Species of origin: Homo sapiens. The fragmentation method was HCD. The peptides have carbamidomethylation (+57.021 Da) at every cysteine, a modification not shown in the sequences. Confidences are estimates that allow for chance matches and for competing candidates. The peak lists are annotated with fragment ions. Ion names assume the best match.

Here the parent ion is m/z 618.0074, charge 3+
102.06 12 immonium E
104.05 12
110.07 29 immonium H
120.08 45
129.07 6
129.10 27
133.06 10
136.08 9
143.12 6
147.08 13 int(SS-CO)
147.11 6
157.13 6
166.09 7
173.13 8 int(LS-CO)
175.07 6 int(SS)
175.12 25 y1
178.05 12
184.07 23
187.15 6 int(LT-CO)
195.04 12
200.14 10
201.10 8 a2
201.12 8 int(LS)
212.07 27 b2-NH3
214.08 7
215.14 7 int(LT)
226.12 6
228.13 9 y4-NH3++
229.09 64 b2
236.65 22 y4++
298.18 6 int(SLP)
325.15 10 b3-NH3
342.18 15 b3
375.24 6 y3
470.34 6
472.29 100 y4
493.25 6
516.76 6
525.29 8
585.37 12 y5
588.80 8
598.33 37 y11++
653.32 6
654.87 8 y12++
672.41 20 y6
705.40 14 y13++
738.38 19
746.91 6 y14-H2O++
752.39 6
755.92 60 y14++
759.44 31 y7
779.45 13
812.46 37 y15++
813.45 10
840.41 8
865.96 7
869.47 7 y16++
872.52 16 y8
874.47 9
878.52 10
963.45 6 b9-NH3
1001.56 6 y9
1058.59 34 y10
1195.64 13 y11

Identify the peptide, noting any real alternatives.
NNLTTLHGELSSLPSLR - very strong

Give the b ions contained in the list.
b2 and b3.

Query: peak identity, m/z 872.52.
The ion at m/z 872.52 is y8, corresponding to the last 8 residues (LSSLPSLR), charge 1+.